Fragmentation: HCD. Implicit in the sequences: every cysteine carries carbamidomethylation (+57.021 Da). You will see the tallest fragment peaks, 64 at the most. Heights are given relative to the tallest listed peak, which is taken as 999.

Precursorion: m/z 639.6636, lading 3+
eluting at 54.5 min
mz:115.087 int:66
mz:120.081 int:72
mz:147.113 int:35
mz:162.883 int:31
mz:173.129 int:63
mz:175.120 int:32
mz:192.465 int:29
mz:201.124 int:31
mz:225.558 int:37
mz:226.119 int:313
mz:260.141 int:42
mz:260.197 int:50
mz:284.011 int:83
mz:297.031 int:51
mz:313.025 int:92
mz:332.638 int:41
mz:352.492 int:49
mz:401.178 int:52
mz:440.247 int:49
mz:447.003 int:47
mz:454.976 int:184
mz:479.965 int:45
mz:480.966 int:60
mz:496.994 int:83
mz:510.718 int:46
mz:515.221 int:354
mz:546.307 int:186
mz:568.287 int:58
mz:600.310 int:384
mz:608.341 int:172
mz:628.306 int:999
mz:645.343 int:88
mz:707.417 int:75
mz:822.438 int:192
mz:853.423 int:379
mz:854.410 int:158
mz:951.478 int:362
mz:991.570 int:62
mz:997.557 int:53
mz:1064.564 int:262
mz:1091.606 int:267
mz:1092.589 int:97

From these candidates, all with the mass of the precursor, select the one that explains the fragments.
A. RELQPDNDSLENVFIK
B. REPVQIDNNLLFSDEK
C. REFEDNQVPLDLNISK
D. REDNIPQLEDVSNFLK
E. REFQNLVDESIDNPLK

REDNIPQLEDVSNFLK, choice D. Matched b and y ions per candidate: 4 for A, 1 for B, 1 for C, 12 for D and 2 for E.

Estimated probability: 99%
Fragment assignments: 628.31 b5+; 600.31 a5+; 853.42 b7+; 951.48 y8+; 515.22 b4+; 226.12 int PQ; 1064.56 y9+; 822.44 y7+; 608.34 y5+; 645.34 y11++; 707.42 y6+; 120.08 Imm-F; 401.18 b3+; 260.20 y2+; 147.11 y1+